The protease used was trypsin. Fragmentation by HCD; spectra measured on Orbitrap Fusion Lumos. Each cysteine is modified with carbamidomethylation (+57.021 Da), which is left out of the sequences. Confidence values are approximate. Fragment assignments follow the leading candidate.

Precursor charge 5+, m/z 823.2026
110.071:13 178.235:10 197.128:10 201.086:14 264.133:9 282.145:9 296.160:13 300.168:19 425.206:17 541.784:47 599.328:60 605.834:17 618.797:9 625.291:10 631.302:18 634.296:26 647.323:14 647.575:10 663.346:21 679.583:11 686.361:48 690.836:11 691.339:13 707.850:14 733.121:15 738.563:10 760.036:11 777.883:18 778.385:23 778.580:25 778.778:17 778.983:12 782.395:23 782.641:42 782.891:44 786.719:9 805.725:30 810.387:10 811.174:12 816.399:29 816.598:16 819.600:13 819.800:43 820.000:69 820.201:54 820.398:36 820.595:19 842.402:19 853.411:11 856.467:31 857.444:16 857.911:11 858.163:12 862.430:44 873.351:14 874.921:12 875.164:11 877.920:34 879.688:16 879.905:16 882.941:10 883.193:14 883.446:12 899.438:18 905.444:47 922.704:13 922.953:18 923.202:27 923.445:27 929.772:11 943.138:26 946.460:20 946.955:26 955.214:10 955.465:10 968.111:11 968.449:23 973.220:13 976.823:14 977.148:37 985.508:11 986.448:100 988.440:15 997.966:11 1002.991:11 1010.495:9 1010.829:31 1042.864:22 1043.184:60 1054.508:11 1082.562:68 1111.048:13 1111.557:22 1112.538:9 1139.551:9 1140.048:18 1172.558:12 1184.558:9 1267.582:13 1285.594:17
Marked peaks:
y5: 599.328
y5++: 300.168
y6 +S: 686.361
y8 +GL: 856.467
y9 +E: 985.508
y10 +P: 1082.562
y10++: 541.784
y11++ +K: 605.834
y12++ +D: 663.346
y14++ +ND: 777.883
y15++ +E: 842.402
y16++ +A: 877.920
y17++ +H: 946.460
y17+++: 631.302
y18++ +I: 1002.991
y20++ +CI: 1139.551
y20+++: 760.036
y21+++ +H: 805.725
y23+++ +LG: 862.430
y24+++ +E: 905.444
y25+++ +L: 943.138
y26+++ +T: 976.823
y27+++ +T: 1010.495
y28+++ +P: 1042.864
b3 +[Gln->pyro-Glu]-QIA: 296.160
b4 +E: 425.206
b7 +CCK: 873.351
b8 +L: 986.448
b10 +PT: 1184.558
b11 +T: 1285.594
b17++: 997.966
b18++ +I: 1054.508
b19++ +I: 1111.048
b20+++ +H: 786.719
b22+++ +AE: 853.411
b24+++ +ND: 929.772
b25+++ +D: 968.111
b8-H2O: 968.449
b11-H2O: 1267.582
b11-H2O++: 634.296
b12-H2O++: 690.836
b12-NH3++: 691.339
a2: 197.128
parent-H2O^5: 819.600
parent-NH3^5: 819.800
internal-AE: 201.086
imm. H: 110.071
y14++ M+1: 778.385
parent-NH3^5 M+1: 820.000
parent-NH3^5 M+2: 820.201
parent-NH3^5 M+3: 820.398
y17++ M+1: 946.955
y27+++ M+1: 1010.829
b19++ M+1: 1111.557
y20++ M+1: 1140.048
Match: [Gln->pyro-Glu]-QIAECCKLPTTLELGHCIIHAENDDKPEGLSPNVNR
Match probability: 99%
Modifications: cyclisation to pyroglutamate on the N-terminus
Elemental formula: C173H279N51O59S3
Bonds covered: 24 of 35
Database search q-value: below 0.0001
Measured neutral mass: 4110.977 Da